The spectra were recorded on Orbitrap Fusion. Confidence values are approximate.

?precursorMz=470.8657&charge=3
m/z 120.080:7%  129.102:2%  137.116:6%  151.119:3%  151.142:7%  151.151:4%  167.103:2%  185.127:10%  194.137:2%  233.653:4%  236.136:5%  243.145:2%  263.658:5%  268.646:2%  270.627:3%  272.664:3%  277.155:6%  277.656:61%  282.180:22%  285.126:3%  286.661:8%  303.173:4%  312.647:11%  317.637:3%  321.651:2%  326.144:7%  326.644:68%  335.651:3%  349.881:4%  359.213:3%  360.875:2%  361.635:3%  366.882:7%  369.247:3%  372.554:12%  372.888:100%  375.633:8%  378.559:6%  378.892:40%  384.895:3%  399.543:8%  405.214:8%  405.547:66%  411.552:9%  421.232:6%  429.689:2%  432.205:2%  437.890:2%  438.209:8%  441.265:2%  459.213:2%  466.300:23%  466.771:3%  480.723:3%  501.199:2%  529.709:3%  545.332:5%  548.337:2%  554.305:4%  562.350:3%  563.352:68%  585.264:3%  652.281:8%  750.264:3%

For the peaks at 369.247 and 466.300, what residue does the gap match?
Difference 97.053, in line with proline (P) (residue mass 97.053).

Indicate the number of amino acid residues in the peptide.
Length: 10 residues.

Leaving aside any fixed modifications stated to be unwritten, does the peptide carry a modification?
Yes, list phosphorylation on S1, a heavy SILAC label on R2, phosphorylation on S3, a heavy SILAC label on R4, phosphorylation on T5 and a heavy SILAC label on R10.

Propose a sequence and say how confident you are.
S[Phospho]R[Label:13C(6)15N(4)]S[Phospho]R[Label:13C(6)15N(4)]T[Phospho]PPAIR[Label:13C(6)15N(4)] (confidence 0.99)

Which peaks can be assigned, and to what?
- y1+, 185.127
- y4++, 233.653
- b2-H3PO4+, 236.136
- y5++, 282.180
- b4-H3PO4++, 285.126
- y3+, 369.247
- b5-H3PO4++, 375.633
- parent-H3PO4+++, 438.209
- y4+, 466.300
- y5+, 563.352
- b5-H3PO4+, 750.264

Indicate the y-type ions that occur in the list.
y1, y3, y4 and y5.

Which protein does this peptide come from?
Serine/arginine repetitive matrix protein 2 (SRRM2, Q9UQ35), residues 2018 to 2027.

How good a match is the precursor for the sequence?
Since the calculated m/z is 470.8660, the error works out to -0.6 ppm.

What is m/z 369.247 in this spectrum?
The annotation at m/z 369.247 is y3+, which stands for the last 3 residues (AIR), charge 1+.